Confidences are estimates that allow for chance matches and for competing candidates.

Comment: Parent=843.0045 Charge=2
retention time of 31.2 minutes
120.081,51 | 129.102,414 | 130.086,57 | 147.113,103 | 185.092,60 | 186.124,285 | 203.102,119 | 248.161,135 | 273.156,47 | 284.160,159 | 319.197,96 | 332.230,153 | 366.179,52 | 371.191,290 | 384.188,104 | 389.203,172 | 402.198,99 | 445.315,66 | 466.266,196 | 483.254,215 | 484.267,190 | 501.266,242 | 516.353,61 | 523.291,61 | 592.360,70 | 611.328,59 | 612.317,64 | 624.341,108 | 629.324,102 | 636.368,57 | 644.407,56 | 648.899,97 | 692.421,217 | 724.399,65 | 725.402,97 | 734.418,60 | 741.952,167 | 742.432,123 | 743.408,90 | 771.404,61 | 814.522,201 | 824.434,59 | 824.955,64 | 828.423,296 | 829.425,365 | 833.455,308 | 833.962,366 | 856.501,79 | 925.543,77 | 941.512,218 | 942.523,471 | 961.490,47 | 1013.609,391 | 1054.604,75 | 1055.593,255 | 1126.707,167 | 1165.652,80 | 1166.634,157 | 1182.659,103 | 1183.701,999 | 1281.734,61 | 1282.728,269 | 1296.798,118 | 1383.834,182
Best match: TTVSIGLAQGLQAIGKK (confident)
PTMs: none
Formula: C74H133N21O23
Calculated mass: 1683.9883 Da
Share of listed intensity explained: 43%
Source protein: Formate--tetrahydrofolate ligase (fhs, B2UN63)
Protein positions: 77-93
Taxon: Akkermansia muciniphila
Order taken from the database: A8-Q9, G10-L11, G15-K16
What each peak is: 129.102 y1-H2O, 130.086 y1-NH3, 147.113 y1, 185.092 b2-H2O, 203.102 b2, 284.160 b3-H2O, 332.230 y3, 371.191 b4-H2O, 389.203 b4, 445.315 y4, 516.353 y5, 592.360 y12 2+, 644.407 y6, 648.899 y13 2+, 692.421 y14 2+, 741.952 y15 2+, 814.522 y8, 925.543 y9-NH3, 1013.609 y10, 1126.707 y11, 1183.701 y12, 1296.798 y13, 1383.834 y14
Probably co-isolated: ESGKVQIIGFGTFATK (2+, m/z 841.96): 248.161 y2, 319.197 y3, 402.198 b4, 466.266 y4, 501.266 b5, 629.324 b6, 771.404 y7, 828.423 y8, 941.512 y9, 1182.659 y11

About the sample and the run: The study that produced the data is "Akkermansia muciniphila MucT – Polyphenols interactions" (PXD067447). The sample is from Akkermansia muciniphila ATCC BAA-835. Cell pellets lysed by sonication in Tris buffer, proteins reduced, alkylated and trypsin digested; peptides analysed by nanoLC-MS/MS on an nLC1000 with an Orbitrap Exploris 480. Sample conditions: strain: MucT (ATCC BAA-835); material: cells; medium: basal medium; treatment: vehicle control; time: 12 h. The proteins underwent trypsin digestion. Recorded with HCD fragmentation (instrument: Orbitrap Exploris 480).